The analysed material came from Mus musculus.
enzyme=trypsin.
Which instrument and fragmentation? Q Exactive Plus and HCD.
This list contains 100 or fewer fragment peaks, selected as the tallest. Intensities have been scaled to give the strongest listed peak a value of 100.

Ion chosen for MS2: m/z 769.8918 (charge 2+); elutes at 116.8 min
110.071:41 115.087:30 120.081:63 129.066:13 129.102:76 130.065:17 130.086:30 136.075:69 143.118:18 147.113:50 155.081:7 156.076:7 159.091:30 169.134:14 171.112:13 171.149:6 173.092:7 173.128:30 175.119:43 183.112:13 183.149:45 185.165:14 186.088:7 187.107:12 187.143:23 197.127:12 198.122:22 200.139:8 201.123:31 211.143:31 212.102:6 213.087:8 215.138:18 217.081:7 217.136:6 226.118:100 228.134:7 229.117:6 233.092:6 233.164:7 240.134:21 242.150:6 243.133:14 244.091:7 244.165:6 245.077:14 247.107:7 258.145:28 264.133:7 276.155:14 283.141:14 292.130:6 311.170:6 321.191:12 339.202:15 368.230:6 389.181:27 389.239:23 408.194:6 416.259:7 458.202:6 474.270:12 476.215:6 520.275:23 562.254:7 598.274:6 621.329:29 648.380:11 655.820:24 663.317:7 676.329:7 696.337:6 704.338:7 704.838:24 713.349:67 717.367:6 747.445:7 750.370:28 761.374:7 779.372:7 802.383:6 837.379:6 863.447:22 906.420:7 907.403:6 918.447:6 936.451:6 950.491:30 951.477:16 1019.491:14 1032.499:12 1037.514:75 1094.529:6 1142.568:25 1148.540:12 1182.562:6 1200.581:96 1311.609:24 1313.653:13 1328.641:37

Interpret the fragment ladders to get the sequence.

The 2+ precursor at m/z 769.8918 corresponds to a neutral mass of 1537.769 Da.

We read the y series from the C-terminus, starting from water plus a proton (19.018):
y1 147.113: +128.095 = K
y2 276.155: +129.042 = E
y3 389.239: +113.084 = L/I
y4 520.275: +131.036 = M
y5 621.329: +101.054 = T
y6 750.370: +129.041 = E
y7 863.447: +113.077 = L/I
y8 950.491: +87.044 = S
y9 1037.514: +87.023 = S
y10 1200.581: +163.067 = Y
y11 1328.641: +128.060 = Q
Going from the last y ion to the whole peptide (MH+): 210.14 = a gap that could be L/I + P

For the b series, read from the N-terminus and start from a proton (1.007):
b2 211.143: +210.136 = a gap that could be L/I + P
b3 339.202: +128.059 = Q
b(n) 676.329: +337.127 = a stretch of undetermined residues

These singly charged ions give only part of the sequence: [210.136 Da]QYSSLETMLEK. Mass does not tell L from I, so L stands for either.

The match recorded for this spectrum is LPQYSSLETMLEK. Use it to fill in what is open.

Gap 210.136 -> LP (210.137)
Whole peptide: calculated 1537.770 Da, measured 1537.769.

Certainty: 99%
Marked peaks: 147.11 [y1] | 276.16 [y2] | 389.24 [y3] | 520.28 [y4] | 621.33 [y5] | 750.37 [y6] | 863.45 [y7] | 950.49 [y8] | 1037.51 [y9] | 1200.58 [y10] | 1328.64 [y11] | 713.35 [y12²⁺] | 211.14 [b2] | 339.20 [b3] | 676.33 [b6] | 129.10 [y1-H2O] | 130.09 [y1-NH3] | 258.15 [y2-H2O] | 1182.56 [y10-H2O] | 1311.61 [y11-NH3] | 655.82 [y11-H2O²⁺] | 704.34 [y12-H2O²⁺] | 704.84 [y12-NH3²⁺] | 321.19 [b3-H2O] | 183.15 [a2] | 761.37 [precursor-NH3²⁺] | 173.13 [internal SL-CO] | 183.11 [internal SL-H2O] | 198.12 [internal PQ-CO] | 201.12 [internal SL] | 215.14 [internal LE-CO] | 226.12 [internal PQ] | 243.13 [internal LE] | 264.13 [internal QY-CO] | 292.13 [internal QY] | 389.18 [internal PQY] | 476.22 [internal PQYS] | 136.08 [Y immonium]